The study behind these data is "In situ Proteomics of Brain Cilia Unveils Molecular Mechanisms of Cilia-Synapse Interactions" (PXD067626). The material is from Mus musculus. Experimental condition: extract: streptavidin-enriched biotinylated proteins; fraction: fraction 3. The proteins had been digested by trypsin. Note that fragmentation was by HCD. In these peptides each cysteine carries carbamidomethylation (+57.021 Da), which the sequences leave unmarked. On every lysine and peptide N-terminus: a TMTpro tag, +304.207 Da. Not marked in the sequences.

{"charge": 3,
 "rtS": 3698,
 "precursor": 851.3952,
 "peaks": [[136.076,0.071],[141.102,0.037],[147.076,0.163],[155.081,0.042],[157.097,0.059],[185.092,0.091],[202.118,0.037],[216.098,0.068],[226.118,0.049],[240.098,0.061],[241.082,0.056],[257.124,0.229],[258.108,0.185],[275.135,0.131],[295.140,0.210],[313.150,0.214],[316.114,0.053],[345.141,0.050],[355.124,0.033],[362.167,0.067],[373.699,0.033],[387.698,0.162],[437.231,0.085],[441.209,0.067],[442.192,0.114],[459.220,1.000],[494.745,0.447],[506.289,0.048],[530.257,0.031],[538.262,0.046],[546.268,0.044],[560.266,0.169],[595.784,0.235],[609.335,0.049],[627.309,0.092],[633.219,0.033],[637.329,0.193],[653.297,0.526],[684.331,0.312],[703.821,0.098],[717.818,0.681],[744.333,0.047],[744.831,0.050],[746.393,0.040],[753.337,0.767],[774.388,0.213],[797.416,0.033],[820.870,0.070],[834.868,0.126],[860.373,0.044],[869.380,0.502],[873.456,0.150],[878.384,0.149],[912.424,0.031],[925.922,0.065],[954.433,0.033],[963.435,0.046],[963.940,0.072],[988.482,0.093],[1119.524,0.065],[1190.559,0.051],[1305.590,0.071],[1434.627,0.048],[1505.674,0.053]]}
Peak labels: [(147.076, "y1 +Q"), (275.135, "y2 +Q"), (362.167, "y3 +S"), (459.220, "y4 +P"), (530.257, "y5 +A"), (627.309, "y6 +P"), (684.331, "y7 +G"), (797.416, "y8 +I"), (506.289, "b2 +NS"), (637.329, "b3 +M"), (774.388, "b4 +H"), (387.698, "b4(2+)"), (873.456, "b5 +V"), (437.231, "b5(2+)"), (988.482, "b6 +D"), (494.745, "b6(2+)"), (1119.524, "b7 +M"), (560.266, "b7(2+)"), (1190.559, "b8 +A"), (595.784, "b8(2+)"), (1305.590, "b9 +D"), (653.297, "b9(2+)"), (1434.627, "b10 +E"), (717.818, "b10(2+)"), (1505.674, "b11 +A"), (753.337, "b11(2+)"), (834.868, "b12(2+) +Y"), (878.384, "b13(2+) +S"), (963.435, "b15(2+) +IG"), (257.124, "y2-H2O"), (258.108, "y2-NH3"), (345.141, "y3-NH3"), (441.209, "y4-H2O"), (442.192, "y4-NH3"), (744.333, "b11-H2O(2+)"), (744.831, "b11-NH3(2+)"), (869.380, "b13-H2O(2+)"), (925.922, "b14-H2O(2+)"), (954.433, "b15-H2O(2+)"), (609.335, "a3"), (746.393, "a4"), (155.081, "int. GP"), (157.097, "int. PS-CO"), (185.092, "int. PS"), (216.098, "int. SQ"), (226.118, "int. GPA"), (295.140, "int. PSQ-H2O"), (313.150, "int. PSQ"), (316.114, "int. ADE"), (136.076, "imm(Y)"), (963.940, "b15(2+) iso1")]
Peptide call: NSMHVDMADEAYSIGPAPSQQ
Assignment confidence: high
Molecular formula: C101[13C]7H167N27[15N]2O38S2; Precursor mass error: -0.2 ppm; Explained intensity: 93%; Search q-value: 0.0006; Observed mass: 2551.164 Da; Cleavage: one end was not made by the enzyme